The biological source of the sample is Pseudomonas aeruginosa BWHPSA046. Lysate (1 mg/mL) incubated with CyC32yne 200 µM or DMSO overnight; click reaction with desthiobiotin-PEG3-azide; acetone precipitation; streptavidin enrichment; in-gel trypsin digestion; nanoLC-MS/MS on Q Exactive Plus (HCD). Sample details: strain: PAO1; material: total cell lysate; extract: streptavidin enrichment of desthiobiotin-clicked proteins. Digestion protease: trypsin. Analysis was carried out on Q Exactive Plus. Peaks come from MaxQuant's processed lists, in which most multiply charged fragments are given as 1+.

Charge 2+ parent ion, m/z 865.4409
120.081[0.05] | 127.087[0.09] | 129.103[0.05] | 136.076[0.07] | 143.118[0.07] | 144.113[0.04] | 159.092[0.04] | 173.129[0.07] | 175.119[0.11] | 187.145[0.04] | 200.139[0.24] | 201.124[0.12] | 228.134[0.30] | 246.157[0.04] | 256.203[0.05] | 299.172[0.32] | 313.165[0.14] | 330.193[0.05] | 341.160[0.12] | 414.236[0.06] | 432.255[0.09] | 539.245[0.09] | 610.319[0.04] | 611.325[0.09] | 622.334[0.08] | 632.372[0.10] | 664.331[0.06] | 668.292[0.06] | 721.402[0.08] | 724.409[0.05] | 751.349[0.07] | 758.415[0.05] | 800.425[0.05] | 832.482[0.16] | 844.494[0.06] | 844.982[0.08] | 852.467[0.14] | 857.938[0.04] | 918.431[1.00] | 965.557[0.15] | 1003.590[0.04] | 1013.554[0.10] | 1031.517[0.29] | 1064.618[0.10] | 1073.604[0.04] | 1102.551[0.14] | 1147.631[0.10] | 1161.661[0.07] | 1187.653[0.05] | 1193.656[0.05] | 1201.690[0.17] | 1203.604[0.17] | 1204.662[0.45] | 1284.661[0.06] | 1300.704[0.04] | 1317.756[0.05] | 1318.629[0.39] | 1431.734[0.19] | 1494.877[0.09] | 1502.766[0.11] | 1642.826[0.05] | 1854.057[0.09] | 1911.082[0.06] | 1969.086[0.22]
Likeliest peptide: (cam)-GLAIDTALPSGEEFPR
Certainty: medium, 70%
Assignments: F immonium = 120.081; y(1) = 175.119; a(2) = 200.139; b(2) = 228.134; b(3) = 299.172; b(6)-H2O = 610.319; y(8) = 918.431; y(9) = 1031.517; y(10) = 1102.551; y(11) = 1203.604; y(12) = 1318.629